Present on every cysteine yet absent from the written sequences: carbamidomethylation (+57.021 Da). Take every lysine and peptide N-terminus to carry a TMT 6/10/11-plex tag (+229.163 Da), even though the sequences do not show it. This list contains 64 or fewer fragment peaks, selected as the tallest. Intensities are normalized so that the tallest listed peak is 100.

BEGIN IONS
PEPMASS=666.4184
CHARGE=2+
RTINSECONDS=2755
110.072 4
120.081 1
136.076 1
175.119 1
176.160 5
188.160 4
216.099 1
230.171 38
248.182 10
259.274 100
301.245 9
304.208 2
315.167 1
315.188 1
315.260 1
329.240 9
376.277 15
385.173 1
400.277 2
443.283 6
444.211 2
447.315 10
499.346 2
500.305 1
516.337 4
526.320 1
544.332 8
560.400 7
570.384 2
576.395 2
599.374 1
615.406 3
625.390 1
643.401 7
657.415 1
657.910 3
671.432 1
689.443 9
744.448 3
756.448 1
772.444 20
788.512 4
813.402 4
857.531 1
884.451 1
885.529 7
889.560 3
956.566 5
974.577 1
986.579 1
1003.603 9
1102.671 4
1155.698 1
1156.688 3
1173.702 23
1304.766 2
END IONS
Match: VNTVEIAK
P(correct): 99%
Mods: only the fixed ones
Formula: C54[13C]8H108N12[15N]2O17
Theoretical neutral mass: 1330.8226 Da
Mass error: -0.3 ppm
Matched intensity: 50%
Bond coverage: 7 of 7
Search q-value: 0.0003
Protein match: Biotin synthase (bioB, P53557)
Organism: Bacillus subtilis
Identified fragments: 230.171 whole tag; 301.245 a1; 315.167 int NTV; 329.240 b1; 376.277 y1; 443.283 b2; 444.211 int NTVE; 447.315 y2; 516.337 a3; 526.320 b3-H2O; 544.332 b3; 560.400 y3; 615.406 a4; 625.390 b4-H2O; 643.401 b4; 657.415 precursor-H2O 2+; 657.910 precursor-NH3 2+; 671.432 y4-H2O; 689.443 y4; 744.448 a5; 772.444 b5; 788.512 y5; 857.531 a6; 885.529 b6; 889.560 y6; 956.566 b7; 986.579 y7-NH3; 1003.603 y7

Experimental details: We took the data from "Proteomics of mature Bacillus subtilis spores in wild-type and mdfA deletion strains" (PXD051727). The origin of the sample is Bacillus subtilis PY79. Sample conditions: strain: PY79; material: mature spores; extract: high pH reversed-phase peptide fraction; fraction: 4. Protease for the digest: trypsin. The spectra were recorded on Orbitrap Fusion.